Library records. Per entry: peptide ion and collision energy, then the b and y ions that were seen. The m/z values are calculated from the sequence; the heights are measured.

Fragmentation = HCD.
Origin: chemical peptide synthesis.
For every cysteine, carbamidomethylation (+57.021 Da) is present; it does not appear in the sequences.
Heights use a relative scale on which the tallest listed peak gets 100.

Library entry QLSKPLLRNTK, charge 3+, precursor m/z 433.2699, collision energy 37
```text
x=147.113 y=18 y1+
x=242.150 y=4 b2+
x=248.160 y=3 y2+
x=316.198 y=2 y5++
x=362.203 y=5 y3+
x=372.740 y=5 y6++
x=421.266 y=66 y7++
x=457.277 y=3 b4+
x=485.314 y=6 y8++
x=518.305 y=16 y4+
x=528.830 y=5 y9++
x=554.330 y=2 b5+
x=576.348 y=3 b10++
x=631.389 y=51 y5+
x=744.473 y=39 y6+
x=841.525 y=100 y7+
```

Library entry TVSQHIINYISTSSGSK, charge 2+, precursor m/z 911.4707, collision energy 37
```text
x=147.113 y=26 y1+
x=201.123 y=61 b2+
x=234.145 y=33 y2+
x=288.155 y=11 b3+
x=291.166 y=41 y3+
x=378.198 y=61 y4+
x=416.214 y=8 b4+
x=465.230 y=59 y5+
x=465.232 y=59 y9++
x=528.777 y=5 b9++
x=553.273 y=94 b5+
x=566.278 y=43 y6+
x=653.310 y=100 y7+
x=666.357 y=51 b6+
x=703.867 y=5 y13++
x=766.391 y=28 b14++
x=766.394 y=28 y8+
x=779.441 y=18 b7+
x=893.484 y=23 b8+
x=929.457 y=24 y9+
x=1043.500 y=36 y10+
x=1056.547 y=21 b9+
x=1156.584 y=55 y11+
x=1169.631 y=5 b10+
x=1269.668 y=19 y12+
x=1406.727 y=8 y13+
```

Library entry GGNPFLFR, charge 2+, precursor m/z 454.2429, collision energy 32
```text
x=115.050 y=13 b2+
x=175.119 y=15 y1+
x=229.093 y=13 b3+
x=291.674 y=1 y4++
x=322.187 y=23 y2+
x=326.146 y=1 b4+
x=340.200 y=70 y5++
x=397.221 y=1 y6++
x=435.271 y=53 y3+
x=473.214 y=1 b5+
x=582.340 y=56 y4+
x=679.393 y=100 y5+
x=793.436 y=2 y6+
```

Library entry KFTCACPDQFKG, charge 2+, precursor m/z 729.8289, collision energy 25
```text
x=204.134 y=80 y2+
x=276.171 y=96 b2+
x=351.203 y=46 y3+
x=479.261 y=47 y4+
x=554.731 y=19 b9++
x=608.286 y=27 b5+
x=665.781 y=19 y11++
x=691.341 y=92 y6+
x=768.317 y=97 b6+
x=851.372 y=27 y7+
x=922.409 y=28 y8+
x=980.396 y=100 b8+
x=1082.439 y=43 y9+
x=1108.455 y=78 b9+
x=1183.487 y=87 y10+
x=1255.523 y=92 b10+
```

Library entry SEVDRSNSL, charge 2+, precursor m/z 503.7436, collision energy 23
```text
x=132.102 y=11 y1+
x=217.082 y=83 b2+
x=219.134 y=20 y2+
x=316.150 y=10 b3+
x=333.177 y=1 y3+
x=394.680 y=4 b7++
x=395.706 y=11 y7++
x=431.177 y=2 b4+
x=438.196 y=22 b8++
x=460.228 y=2 y8++
x=576.310 y=5 y5+
x=587.278 y=5 b5+
x=674.310 y=10 b6+
x=691.337 y=40 y6+
x=788.353 y=25 b7+
x=790.405 y=100 y7+
x=875.385 y=20 b8+
x=919.448 y=2 y8+
```

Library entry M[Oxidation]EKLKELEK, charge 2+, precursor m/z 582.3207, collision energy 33
```text
x=147.113 y=92 y1+
x=276.155 y=42 y2+
x=277.085 y=30 b2+
x=380.234 y=4 y6++
x=389.239 y=39 y3+
x=405.180 y=19 b3+
x=444.282 y=33 y7++
x=508.803 y=14 y8++
x=509.268 y=11 b8++
x=518.264 y=76 b4+
x=518.282 y=76 y4+
x=646.377 y=68 y5+
x=759.461 y=100 y6+
x=775.402 y=22 b6+
x=887.556 y=78 y7+
x=1016.599 y=16 y8+
x=1017.529 y=38 b8+
```